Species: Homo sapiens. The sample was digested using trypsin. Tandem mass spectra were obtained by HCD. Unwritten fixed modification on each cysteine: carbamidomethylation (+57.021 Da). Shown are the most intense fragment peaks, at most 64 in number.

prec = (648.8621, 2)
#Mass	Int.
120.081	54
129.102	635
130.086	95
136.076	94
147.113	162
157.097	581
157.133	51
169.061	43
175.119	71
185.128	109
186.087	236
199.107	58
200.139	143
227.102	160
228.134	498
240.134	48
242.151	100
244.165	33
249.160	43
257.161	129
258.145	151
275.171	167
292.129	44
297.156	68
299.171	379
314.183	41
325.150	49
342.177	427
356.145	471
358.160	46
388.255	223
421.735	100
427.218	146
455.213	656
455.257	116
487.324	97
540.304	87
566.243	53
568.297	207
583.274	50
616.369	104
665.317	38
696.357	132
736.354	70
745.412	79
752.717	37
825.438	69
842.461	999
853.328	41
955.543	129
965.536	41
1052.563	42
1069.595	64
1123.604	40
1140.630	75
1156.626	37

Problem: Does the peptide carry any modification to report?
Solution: Yes, the peptide bears carbamylation on the N-terminus.

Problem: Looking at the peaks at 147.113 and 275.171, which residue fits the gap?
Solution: The difference is 128.058, which corresponds to glutamine (Q), residue mass 128.059.

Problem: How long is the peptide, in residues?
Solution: It contains 11 residues.

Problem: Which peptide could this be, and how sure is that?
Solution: [+43.0058]-LANLPEEVIQK (prob. 99%)

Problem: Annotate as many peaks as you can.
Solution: 129.102 (a(1)+); 130.086 (y(1)-NH3+); 147.113 (y(1)+); 157.097 (b(1)+); 186.087 (int(AN)); 199.107 (int(PE-CO)); 200.139 (a(2)+); 227.102 (int(PE)); 228.134 (b(2)+); 242.151 (int(IQ)); 257.161 (y(2)-H2O+); 258.145 (y(2)-NH3+); 275.171 (y(2)+); 299.171 (int(ANL)); 314.183 (a(3)+); 325.150 (b(3)-NH3+); 342.177 (b(3)+); 356.145 (int(PEE)); 358.160 (int(EEV)); 388.255 (y(3)+); 421.735 (y(7)++); 455.213 (int(PEEV)); 455.257 (b(4)+); 487.324 (y(4)+); 568.297 (int(PEEVI)); 616.369 (y(5)+); 696.357 (int(PEEVIQ)); 745.412 (y(6)+); 825.438 (y(7)-NH3+); 842.461 (y(7)+); 955.543 (y(8)+); 1052.563 (y(9)-NH3+); 1069.595 (y(9)+); 1123.604 (y(10)-NH3+); 1140.630 (y(10)+)